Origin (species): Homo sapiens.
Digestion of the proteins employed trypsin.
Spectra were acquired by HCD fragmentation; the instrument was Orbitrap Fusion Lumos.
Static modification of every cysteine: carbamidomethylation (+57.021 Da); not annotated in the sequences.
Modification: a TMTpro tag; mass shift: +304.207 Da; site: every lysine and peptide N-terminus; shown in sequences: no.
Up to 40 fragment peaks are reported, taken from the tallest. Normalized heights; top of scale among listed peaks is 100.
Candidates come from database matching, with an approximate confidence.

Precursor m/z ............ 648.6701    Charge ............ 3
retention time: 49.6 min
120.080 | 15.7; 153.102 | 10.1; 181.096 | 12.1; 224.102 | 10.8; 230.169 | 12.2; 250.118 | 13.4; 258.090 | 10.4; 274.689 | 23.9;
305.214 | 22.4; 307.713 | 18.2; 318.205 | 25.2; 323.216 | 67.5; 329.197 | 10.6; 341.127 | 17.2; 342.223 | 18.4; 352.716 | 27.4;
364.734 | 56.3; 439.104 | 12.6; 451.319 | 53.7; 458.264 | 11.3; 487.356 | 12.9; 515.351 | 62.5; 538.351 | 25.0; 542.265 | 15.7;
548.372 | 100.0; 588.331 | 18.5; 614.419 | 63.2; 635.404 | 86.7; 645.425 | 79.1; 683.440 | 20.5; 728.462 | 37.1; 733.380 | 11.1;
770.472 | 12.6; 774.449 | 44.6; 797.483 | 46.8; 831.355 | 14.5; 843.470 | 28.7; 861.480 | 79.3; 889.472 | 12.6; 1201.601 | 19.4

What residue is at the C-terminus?
Lysine [K].

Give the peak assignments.
m/z 258.090: PC internal
m/z 274.689: y(2)++
m/z 305.214: tag ion
m/z 323.216: y(3)++
m/z 364.734: y(4)-H3PO4++
m/z 439.104: PCT[+79.9663] internal
m/z 451.319: y(1)+
m/z 487.356: a(2)+
m/z 515.351: b(2)+
m/z 542.265: y(6)++
m/z 548.372: y(2)+
m/z 614.419: b(3)+
m/z 645.425: y(3)+
m/z 728.462: y(4)-H3PO4+
m/z 774.449: b(4)+
m/z 843.470: b(5)-H2O+
m/z 861.480: b(5)+
m/z 1201.601: b(8)-H3PO4+

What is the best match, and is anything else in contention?
1) PIVCSPCT[+79.9663]PPK, probability 99%